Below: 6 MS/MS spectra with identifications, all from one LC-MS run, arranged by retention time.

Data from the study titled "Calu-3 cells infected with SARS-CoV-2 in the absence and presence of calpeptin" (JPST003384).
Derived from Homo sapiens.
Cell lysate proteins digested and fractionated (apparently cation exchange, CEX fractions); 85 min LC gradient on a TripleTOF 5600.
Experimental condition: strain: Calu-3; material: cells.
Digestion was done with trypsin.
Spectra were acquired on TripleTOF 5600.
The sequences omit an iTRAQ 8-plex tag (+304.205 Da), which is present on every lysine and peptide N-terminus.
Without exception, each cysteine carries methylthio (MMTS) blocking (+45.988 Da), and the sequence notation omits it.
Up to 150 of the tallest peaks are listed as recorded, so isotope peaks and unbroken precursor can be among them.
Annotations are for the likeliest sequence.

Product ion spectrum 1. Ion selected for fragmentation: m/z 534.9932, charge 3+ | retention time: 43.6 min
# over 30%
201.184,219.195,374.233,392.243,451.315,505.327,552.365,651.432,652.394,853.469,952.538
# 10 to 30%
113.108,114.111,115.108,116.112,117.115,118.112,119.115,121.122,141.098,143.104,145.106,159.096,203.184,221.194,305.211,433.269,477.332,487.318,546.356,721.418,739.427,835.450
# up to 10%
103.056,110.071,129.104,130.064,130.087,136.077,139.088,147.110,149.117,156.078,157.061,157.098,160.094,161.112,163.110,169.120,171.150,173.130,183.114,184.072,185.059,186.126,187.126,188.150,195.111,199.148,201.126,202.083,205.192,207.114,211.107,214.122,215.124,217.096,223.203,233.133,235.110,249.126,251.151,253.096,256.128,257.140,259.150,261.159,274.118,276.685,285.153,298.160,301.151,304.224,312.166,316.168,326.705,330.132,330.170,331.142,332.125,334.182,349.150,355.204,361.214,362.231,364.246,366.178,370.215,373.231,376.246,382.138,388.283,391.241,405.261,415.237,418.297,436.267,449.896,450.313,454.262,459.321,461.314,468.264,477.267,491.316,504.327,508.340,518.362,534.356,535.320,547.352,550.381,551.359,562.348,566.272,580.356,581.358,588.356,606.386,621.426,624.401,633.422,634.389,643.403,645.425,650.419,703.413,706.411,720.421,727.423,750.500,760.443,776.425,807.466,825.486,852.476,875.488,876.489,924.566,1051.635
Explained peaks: y1 (451.315) | y2 (552.365) | y2++ (276.685) | y3 (651.432) | y4 (750.500) | b1 (392.243) | b2 (505.327) | b3 (652.394) | b4 (739.427) | b5 (853.469) | b6 (952.538) | y2-H2O (534.356) | y3-H2O (633.422) | b2-H2O (487.318) | b3-H2O (634.389) | b4-H2O (721.418) | a1 (364.246) | a2 (477.332) | a3 (624.401) | int. SN-H2O (184.072) | int. SN (202.083) | int. LF (261.159) | int. SNV (301.151) | int. FSN (349.150) | cleaved tag (305.211) | reporter (113.108) | reporter (114.111) | reporter (115.108) | reporter (116.112) | reporter (117.115) | reporter (118.112) | reporter (119.115) | reporter (121.122)
ID: SLFSNVVTK
Certainty: 0.99
Chemical formula: C59[13C]14H123N17[15N]2O20
Backbone bonds with an ion: 8 of 8
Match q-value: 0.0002

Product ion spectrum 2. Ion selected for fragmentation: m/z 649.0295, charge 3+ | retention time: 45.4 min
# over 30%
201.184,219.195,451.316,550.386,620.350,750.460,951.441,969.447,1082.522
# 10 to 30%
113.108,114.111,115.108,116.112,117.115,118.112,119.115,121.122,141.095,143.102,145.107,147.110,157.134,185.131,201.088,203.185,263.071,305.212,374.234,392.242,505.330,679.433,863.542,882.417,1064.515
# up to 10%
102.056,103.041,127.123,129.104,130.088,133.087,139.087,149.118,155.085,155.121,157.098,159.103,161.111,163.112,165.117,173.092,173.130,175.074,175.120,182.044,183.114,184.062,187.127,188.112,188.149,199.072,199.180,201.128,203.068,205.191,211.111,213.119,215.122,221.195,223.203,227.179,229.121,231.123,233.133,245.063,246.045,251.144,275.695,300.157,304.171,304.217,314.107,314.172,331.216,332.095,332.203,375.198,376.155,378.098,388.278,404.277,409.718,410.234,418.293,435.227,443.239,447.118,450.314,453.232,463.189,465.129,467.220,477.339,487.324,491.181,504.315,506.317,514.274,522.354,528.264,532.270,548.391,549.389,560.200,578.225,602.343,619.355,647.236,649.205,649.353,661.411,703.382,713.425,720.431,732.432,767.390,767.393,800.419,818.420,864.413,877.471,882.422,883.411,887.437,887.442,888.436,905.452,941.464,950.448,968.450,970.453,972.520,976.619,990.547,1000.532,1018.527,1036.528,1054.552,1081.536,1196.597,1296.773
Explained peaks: y1 (451.316) | y2 (550.386) | y2++ (275.695) | y3 (679.433) | y4 (750.460) | y5 (863.542) | y6 (976.619) | b1 (392.242) | b2 (505.330) | b3 (620.350) | b4 (767.390) | b5 (882.417) | b6 (969.447) | b7 (1082.522) | y3-H2O (661.411) | y3-H2O++ (331.216) | b2-H2O (487.324) | b3-H2O (602.343) | b5-CH4SO (818.420) | b5-H2O (864.413) | b6-CH4SO (905.452) | b6-H2O (951.441) | b7-CH4SO (1018.527) | b7-H2O (1064.515) | a2 (477.339) | int. AE-CO (173.092) | int. AE (201.088) | int. IAE (314.172) | int. DM(+15.99)D (378.098) | int. DM(+15.99)DS (465.129) | int. LDM(+15.99)D (491.181) | imm E (102.056) | cleaved tag (305.212) | reporter (113.108) | reporter (114.111) | reporter (115.108) | reporter (116.112) | reporter (117.115) | reporter (118.112) | reporter (119.115) | reporter (121.122) | b6 isotope (970.453)
ID: SLDM(+15.99)DSIIAEVK
Certainty: 0.99
Chemical formula: C70[13C]14H145N19[15N]2O28S
Backbone bonds with an ion: 11 of 11
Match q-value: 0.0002

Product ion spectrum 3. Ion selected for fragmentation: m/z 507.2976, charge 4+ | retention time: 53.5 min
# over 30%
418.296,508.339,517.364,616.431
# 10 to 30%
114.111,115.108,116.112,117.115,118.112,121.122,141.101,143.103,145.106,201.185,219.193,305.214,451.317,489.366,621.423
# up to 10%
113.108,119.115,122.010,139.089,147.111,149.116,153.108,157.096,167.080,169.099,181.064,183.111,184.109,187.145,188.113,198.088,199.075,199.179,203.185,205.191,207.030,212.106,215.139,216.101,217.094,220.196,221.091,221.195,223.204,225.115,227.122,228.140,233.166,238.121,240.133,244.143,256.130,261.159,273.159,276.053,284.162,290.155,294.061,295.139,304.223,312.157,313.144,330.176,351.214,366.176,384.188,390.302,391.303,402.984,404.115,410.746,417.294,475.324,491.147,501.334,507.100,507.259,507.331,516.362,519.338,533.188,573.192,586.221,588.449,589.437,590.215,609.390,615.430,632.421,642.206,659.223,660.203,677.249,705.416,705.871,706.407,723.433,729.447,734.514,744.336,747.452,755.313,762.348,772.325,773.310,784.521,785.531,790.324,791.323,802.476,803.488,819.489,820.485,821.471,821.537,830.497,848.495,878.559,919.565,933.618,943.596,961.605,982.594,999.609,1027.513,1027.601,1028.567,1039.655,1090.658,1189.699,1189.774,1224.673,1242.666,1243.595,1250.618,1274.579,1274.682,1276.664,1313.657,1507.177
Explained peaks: y1 (451.317) | y3 (621.423) | y5 (821.537) | y6 (878.559) | y11++ (705.871) | b1 (418.296) | b2 (517.364) | b3 (616.431) | b5 (784.521) | b7 (999.609) | b7-NH3 (982.594) | a1 (390.302) | a2 (489.366) | int. PA-CO (141.101) | int. PA (169.099) | int. PAS (256.130) | int. PASQ (384.188) | cleaved tag (305.214) | reporter (113.108) | reporter (114.111) | reporter (115.108) | reporter (116.112) | reporter (117.115) | reporter (118.112) | reporter (119.115) | reporter (121.122) | a1 isotope (391.303)
ID: LVVPASQCGSLIGK
Certainty: 0.99
Chemical formula: C75[13C]14H156N22[15N]2O24S2
Backbone bonds with an ion: 9 of 13
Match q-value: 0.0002

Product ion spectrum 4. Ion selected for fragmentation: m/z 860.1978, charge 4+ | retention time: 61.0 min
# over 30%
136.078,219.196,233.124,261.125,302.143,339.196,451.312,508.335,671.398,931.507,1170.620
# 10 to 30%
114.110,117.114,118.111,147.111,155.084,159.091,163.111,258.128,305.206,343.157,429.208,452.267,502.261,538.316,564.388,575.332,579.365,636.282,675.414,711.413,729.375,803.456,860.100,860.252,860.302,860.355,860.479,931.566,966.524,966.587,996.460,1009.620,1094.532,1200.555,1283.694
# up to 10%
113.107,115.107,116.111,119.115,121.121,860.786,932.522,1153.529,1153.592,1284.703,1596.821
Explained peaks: y1 (451.312) | y2 (508.335) | y3 (671.398) | y5 (931.507) | b3 (575.332) | b5 (803.456) | b6 (966.524) | b8 (1170.620) | b9 (1283.694) | b8-NH3 (1153.592) | int. YP (261.125) | int. NVE (343.157) | int. PLQY (502.261) | imm Y (136.078) | reporter (113.107) | reporter (114.110) | reporter (115.107) | reporter (116.111) | reporter (117.114) | reporter (118.111) | reporter (119.115) | reporter (121.121) | b9 isotope (1284.703)
ID: VGNVEYFGLGNSPGFPLQYYPYYGK
Certainty: 0.90
Chemical formula: C151[13C]14H233N35[15N]2O43
Backbone bonds with an ion: 9 of 24
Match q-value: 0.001

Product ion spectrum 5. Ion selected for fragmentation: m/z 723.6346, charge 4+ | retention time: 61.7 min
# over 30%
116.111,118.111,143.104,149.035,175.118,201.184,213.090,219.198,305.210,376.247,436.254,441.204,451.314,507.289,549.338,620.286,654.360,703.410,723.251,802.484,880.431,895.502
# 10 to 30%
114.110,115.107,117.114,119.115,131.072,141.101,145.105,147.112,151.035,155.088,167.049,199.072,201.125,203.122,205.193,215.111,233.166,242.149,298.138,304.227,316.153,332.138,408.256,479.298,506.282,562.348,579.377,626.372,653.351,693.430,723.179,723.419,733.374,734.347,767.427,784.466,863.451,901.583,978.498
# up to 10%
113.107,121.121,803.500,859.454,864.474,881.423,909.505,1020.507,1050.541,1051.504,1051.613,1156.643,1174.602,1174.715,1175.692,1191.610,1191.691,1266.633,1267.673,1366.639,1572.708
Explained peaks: y1 (451.314) | y2 (579.377) | y3 (693.430) | b1 (376.247) | b2 (507.289) | b3 (654.360) | b5 (895.502) | y2-NH3 (562.348) | a2 (479.298) | a3 (626.372) | cleaved tag (305.210) | reporter (113.107) | reporter (114.110) | reporter (115.107) | reporter (116.111) | reporter (117.114) | reporter (118.111) | reporter (119.115) | reporter (121.121)
ID: AMFLQPDLDSLVDFSTNNQK
Certainty: 0.90
Chemical formula: C114[13C]14H203N31[15N]2O40S
Backbone bonds with an ion: 7 of 19
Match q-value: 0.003

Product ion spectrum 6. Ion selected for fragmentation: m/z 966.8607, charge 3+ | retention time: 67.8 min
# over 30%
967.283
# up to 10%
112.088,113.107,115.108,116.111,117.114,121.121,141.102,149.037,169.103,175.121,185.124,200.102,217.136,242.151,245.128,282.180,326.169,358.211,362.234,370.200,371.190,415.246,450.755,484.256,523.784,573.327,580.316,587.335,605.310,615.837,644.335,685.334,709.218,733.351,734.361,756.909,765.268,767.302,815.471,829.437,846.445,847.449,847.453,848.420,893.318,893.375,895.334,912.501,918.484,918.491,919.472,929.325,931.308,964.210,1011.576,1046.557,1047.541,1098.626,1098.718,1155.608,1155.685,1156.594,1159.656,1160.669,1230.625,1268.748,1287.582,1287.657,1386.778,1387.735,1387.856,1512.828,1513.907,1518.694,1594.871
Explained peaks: y1 (175.121) | y5 (587.335) | y8 (912.501) | y9 (1011.576) | y11 (1155.608) | y14 (1512.828) | y14++ (756.909) | b1 (362.234) | b4 (605.310) | b5 (734.361) | b6 (847.449) | b7 (918.484) | b8 (1046.557) | b12 (1386.778) | y6-NH3 (685.334) | y15-NH3 (1594.871) | y18-NH3++ (918.491) | b6-H2O (829.437) | int. AQ (200.102) | int. PF-CO (217.136) | int. QL (242.151) | int. PF (245.128) | int. PAL (282.180) | int. PLD (326.169) | int. PFL (358.211) | imm R-NH3 (112.088) | reporter (113.107) | reporter (115.108) | reporter (116.111) | reporter (117.114) | reporter (121.121)
ID: GGGEELAQLAGVPFLGSVPLDPALMR
Certainty: 0.90
Chemical formula: C123[13C]7H212N33[15N]O38S
Backbone bonds with an ion: 12 of 25
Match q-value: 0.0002